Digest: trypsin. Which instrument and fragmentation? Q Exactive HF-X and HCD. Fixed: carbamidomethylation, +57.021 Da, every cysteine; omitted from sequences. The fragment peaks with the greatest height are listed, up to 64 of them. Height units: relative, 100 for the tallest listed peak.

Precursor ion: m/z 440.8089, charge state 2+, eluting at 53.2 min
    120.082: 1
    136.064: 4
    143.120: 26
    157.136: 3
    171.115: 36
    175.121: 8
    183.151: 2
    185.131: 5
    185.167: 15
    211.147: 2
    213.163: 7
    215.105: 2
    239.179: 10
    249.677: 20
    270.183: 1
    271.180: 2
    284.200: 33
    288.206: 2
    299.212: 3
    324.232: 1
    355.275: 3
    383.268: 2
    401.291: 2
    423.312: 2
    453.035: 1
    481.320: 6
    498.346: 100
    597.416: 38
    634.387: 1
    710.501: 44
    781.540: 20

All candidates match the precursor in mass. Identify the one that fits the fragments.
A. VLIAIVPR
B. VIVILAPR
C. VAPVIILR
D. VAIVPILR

It is D, VAIVPILR. Matches (b and y ions) = 3 for A, 3 for B, 6 for C and 12 for D.

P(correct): 0.99
Identified fragments: a2 (143.120), internal-AI-CO (157.136), b2 (171.115), y1 (175.121), internal-PI-CO (183.151), internal-AI (185.131), internal-IV-CO (185.167), internal-PI (211.147), internal-IV (213.163), y4(2+) (249.677), y2-NH3 (271.180), b3 (284.200), y2 (288.206), y5(2+) (299.212), internal-PIL (324.232), a4 (355.275), b4 (383.268), y3 (401.291), y4-NH3 (481.320), y4 (498.346), y5 (597.416), y6 (710.501), y7 (781.540)